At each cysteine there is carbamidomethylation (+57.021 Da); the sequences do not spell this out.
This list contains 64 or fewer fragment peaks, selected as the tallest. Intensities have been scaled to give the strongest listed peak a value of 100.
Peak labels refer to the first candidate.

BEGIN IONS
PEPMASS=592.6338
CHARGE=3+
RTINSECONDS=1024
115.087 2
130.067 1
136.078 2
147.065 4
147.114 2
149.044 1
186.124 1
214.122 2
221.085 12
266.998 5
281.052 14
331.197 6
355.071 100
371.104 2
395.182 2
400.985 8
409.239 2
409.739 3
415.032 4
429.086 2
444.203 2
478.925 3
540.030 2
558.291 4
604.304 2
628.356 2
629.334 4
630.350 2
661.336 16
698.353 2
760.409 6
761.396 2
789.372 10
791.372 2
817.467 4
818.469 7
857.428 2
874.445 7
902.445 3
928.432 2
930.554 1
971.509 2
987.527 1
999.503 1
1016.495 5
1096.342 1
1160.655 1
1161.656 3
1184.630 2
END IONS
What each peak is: 147.114: y1, 331.197: y3, 395.182: b8^2+, 558.291: b11^2+, 604.304: y5, 629.334: b7, 661.336: y6, 760.409: y7, 789.372: b8, 857.428: y8-NH3, 874.445: y8, 902.445: b9, 987.527: y9, 1016.495: b10
First choice: RGSLGGTCLNVGCIPSK
How sure: 99%
Calculated monoisotopic mass: 1774.8818 Da
Precursor error: -1.3 ppm
Matched intensity: 25%
Bond coverage: 8 of 16
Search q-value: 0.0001
Neutral mass: 1774.880 Da

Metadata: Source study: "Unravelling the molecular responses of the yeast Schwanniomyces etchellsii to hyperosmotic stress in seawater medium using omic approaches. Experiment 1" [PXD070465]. The protease used was trypsin. Instrument: TripleTOF 6600+.